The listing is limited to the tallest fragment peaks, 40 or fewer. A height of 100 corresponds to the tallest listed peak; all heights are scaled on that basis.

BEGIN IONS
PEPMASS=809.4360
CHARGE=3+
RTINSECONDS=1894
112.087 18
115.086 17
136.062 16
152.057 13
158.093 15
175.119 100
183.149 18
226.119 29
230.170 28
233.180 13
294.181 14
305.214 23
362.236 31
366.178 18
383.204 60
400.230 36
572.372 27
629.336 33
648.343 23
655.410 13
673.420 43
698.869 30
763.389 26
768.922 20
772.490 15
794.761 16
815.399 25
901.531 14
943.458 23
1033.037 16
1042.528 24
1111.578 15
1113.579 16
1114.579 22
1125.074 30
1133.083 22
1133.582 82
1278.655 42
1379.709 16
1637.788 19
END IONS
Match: [TMTpro]-GPLTVEETPRVQGETQPQR (99%)
Modified residues: a TMTpro tag on the N-terminus; Chemical formula: C97[13C]7H173N29[15N]2O35; Precursor error: -1.0 ppm; Share of listed intensity explained: 66%; Source protein: Mediator of DNA damage checkpoint protein 1 (MDC1, Q14676); Position in protein: 143-161; Taxon: Homo sapiens; Observed mass: 2425.286 Da
Annotated peaks:
mz,ion
112.087,imm R-NH3
158.093,y1-NH3
175.119,y1
226.119,internal-QP
305.214,intact tag
362.236,b1
383.204,y3-NH3
400.230,y3
572.372,b3
629.336,y5
648.343,y11²⁺
655.410,b4-H2O
673.420,b4
698.869,y12²⁺
763.389,y13²⁺
772.490,b5
815.399,y7
901.531,b6
943.458,y8
1033.037,y18²⁺
1042.528,y9
1278.655,y11-NH3
1379.709,y12-NH3
1637.788,y14-NH3

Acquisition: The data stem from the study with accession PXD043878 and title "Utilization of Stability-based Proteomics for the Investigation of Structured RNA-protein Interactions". The material is from Homo sapiens. The sample: strain: LNCaP; material: nuclear lysate. The digestion used trypsin. Precursors were fragmented using HCD; instrument: Orbitrap Exploris 480.